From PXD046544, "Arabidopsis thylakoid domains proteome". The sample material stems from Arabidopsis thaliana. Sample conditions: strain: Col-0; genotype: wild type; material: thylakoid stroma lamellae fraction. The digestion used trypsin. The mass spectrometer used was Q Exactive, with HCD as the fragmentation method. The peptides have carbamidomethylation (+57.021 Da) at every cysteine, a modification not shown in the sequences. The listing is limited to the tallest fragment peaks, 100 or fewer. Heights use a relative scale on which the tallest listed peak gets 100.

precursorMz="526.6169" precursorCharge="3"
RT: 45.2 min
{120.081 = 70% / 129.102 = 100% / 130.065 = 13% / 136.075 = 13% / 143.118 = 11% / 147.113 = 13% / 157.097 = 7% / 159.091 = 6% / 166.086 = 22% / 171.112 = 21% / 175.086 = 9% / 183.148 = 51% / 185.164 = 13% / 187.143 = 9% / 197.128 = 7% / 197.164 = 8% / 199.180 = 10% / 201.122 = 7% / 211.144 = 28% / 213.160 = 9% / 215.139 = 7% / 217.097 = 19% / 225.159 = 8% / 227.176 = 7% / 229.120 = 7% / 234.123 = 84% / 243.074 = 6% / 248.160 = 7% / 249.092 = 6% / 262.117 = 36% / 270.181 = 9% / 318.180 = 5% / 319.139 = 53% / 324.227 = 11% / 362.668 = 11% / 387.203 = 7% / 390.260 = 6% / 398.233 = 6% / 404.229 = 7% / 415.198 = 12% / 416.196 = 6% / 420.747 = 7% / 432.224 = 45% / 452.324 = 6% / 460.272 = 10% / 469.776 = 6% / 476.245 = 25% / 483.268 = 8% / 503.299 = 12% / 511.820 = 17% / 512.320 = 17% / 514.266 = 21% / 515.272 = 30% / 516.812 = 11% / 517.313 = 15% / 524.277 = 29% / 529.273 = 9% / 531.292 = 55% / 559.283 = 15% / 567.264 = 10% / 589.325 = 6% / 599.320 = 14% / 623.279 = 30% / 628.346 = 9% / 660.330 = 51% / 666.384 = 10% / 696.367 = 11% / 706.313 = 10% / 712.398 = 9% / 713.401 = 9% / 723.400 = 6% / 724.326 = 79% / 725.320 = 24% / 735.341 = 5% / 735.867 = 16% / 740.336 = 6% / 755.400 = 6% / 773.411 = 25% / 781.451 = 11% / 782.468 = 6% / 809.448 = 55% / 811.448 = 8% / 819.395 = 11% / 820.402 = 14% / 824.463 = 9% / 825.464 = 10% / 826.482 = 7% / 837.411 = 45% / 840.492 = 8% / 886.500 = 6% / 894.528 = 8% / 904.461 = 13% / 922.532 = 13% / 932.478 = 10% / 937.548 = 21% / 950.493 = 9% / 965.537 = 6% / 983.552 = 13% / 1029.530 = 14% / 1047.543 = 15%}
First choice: NFGLVPLLTM(ox)NNTK (99%)
PTMs: oxidation on M10
Chemical formula: C70H116N18O21S
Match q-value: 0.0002
From protein: NAD(P)H-quinone oxidoreductase subunit 5, chloroplastic (ndhF, P56752)
Order not fixed by the main ion series: N1-F2
What each peak is: 120.081 (immonium F), 129.102 (y1-H2O), 143.118 (int. GL-CO), 147.113 (y1), 171.112 (int. GL), 183.148 (int. PL-CO), 185.164 (int. LV-CO), 187.143 (int. LT-CO), 197.128 (int. VP), 199.180 (int. LL-CO), 211.144 (int. PL), 213.160 (int. LV), 215.139 (int. LT), 227.176 (int. LL), 234.123 (a2), 248.160 (y2), 249.092 (int. TM(ox)), 262.117 (b2), 270.181 (int. GLV), 318.180 (int. FGL), 319.139 (b3), 324.227 (int. PLL), 362.668 (y6++), 404.229 (a4), 415.198 (b4-NH3), 432.224 (b4), 476.245 (y4), 503.299 (a5), 514.266 (b5-NH3), 515.272 (y9-H2O++), 524.277 (y9++), 531.292 (b5), 559.283 (y5-CH4SO), 623.279 (y5), 628.346 (b6), 660.330 (y6-CH4SO), 706.313 (y6-H2O), 724.326 (y6), 773.411 (y7-CH4SO), 819.395 (y7-H2O), 837.411 (y7), 886.500 (y8-CH4SO), 932.478 (y8-H2O), 937.548 (b9-H2O), 950.493 (y8), 983.552 (y9-CH4SO), 1029.530 (y9-H2O), 1047.543 (y9)